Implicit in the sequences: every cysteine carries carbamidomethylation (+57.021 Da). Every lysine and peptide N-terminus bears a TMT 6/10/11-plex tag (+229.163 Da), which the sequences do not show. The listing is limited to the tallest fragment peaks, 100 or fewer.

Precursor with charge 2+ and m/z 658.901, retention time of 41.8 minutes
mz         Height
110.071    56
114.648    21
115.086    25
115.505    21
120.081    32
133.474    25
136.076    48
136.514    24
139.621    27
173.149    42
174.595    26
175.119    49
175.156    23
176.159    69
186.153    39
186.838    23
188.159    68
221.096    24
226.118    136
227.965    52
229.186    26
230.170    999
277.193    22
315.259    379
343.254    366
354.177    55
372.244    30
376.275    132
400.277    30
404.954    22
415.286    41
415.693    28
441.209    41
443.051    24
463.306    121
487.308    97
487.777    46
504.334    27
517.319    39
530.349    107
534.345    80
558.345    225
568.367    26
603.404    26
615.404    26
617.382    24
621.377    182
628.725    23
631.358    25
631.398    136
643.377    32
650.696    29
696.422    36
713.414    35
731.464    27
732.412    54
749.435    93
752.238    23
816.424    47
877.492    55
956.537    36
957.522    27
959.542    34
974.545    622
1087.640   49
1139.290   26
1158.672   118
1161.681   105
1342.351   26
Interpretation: LPQQSASK
Conf.: firm
Modifications: only the fixed ones
Share of listed intensity explained: 62%
Backbone bonds with an ion: 7 of 7
Protein match: RE73736p (spoon, Q7KVW1)
Location: 88-95
Species: Drosophila melanogaster
Assignments: 226.12 (int(PQ)), 230.17 (tag ion), 315.26 (a1), 343.25 (b1), 354.18 (int(PQQ)), 376.28 (y1), 441.21 (int(PQQS)), 463.31 (y2), 487.78 (y7++), 517.32 (y3-NH3), 534.35 (y3), 568.37 (b3), 621.38 (y4), 696.42 (b4), 732.41 (y5-NH3), 749.44 (y5), 877.49 (y6), 956.54 (y7-H2O), 957.52 (y7-NH3), 974.55 (y7)

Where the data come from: The sample material stems from Drosophila melanogaster. Sample details: material: embryos; time: 18-24 h after egg laying; extract: anti-HA immunoprecipitation; mixed conditions: BRWD3-HA IP and Oregon-R control IP, 3 replicates each. The digesting enzyme was trypsin. The instrument in this experiment was Orbitrap Fusion; ions were fragmented by HCD.